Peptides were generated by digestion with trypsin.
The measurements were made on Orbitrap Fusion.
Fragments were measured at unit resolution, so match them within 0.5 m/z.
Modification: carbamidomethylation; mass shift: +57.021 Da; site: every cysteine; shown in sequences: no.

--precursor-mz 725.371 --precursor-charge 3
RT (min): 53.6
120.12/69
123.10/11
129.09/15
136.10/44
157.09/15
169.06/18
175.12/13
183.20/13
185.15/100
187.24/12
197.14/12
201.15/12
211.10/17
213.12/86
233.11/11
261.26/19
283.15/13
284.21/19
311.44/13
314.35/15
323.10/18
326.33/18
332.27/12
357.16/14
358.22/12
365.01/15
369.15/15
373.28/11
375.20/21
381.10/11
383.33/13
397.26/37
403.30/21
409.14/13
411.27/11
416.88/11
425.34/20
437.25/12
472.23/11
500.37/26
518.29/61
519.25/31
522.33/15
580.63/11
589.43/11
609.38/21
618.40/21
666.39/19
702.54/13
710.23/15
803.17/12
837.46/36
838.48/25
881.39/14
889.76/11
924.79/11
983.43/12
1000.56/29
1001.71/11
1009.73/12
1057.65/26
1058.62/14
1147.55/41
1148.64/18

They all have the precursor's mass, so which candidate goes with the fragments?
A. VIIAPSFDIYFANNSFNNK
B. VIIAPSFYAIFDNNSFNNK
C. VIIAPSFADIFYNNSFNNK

C fits best. The b and y ion matches total 11 for A, 10 for B and 13 for C.

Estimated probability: 0.99
Identified fragments:
- a2, 185.15
- b2, 213.12
- imm. F, 120.12
- imm. Y, 136.10
- y9, 1147.55
- b4, 397.26
- y7, 837.46
- y8, 1000.56
- y7 isotope, 838.48
- y3, 375.20
- y5, 609.38
- y2, 261.26
- b3, 326.33
- y9 isotope, 1148.64
- y4, 522.33
- y8 isotope, 1001.71
- y15(2+), 889.76